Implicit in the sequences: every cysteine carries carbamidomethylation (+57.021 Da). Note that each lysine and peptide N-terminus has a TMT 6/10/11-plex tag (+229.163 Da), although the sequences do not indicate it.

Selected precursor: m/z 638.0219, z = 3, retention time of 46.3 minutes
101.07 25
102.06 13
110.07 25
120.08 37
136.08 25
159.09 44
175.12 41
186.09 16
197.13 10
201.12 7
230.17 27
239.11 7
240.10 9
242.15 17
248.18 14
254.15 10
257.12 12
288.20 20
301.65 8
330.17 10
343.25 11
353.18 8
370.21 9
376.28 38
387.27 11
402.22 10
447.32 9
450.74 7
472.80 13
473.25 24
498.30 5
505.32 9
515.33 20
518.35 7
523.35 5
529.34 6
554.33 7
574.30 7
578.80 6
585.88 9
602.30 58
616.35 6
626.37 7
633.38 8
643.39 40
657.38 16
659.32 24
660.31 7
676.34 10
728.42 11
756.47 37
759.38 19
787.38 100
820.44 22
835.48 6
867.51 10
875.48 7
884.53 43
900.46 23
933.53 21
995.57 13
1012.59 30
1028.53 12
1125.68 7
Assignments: y1 +R 175.12 | y2 +L 288.20 | y3 +V 387.27 | y4 +Q 515.33 | y5 +Q 643.39 | y6 +L 756.47 | y7 +Q 884.53 | y8 +Q 1012.59 | y9 +L 1125.68 | b2 +GD 402.22 | b3 +A 473.25 | b4 +E 602.30 | b5 +G 659.32 | b6 +Q 787.38 | b7 +L 900.46 | b8 +Q 1028.53 | y4-NH3 498.30 | y5-NH3 626.37 | y7-NH3 867.51 | y8-NH3 995.57 | a4 574.30 | a6 759.38 | int(GQ) 186.09 | int(QL) 242.15 | int(QQ) 257.12 | int(QLQ) 370.21 | Imm-Q 101.07 | Imm-E 102.06 | cleaved tag 230.17
First choice: GDAEGQLQQLQQVLR
Estimated probability: 99%
Alternative assignments: nothing close
Mods: only the fixed ones | Calculated mass: 1911.0377 Da | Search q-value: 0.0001 | Protein match: Ciliary rootlet coiled-coil, rootletin (Crocc, A0A8I5ZN13) | Protein positions: 1800-1814 | Species: Rattus norvegicus

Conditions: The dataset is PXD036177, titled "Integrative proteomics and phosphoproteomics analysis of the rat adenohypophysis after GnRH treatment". Source organism: Rattus norvegicus. Sample details: material: adenohypophysis; multiplexed conditions: negative control and GnRH (gonadorelin) treated. The protease here was trypsin. The mass spectrometer used was Q Exactive HF, with HCD as the fragmentation method.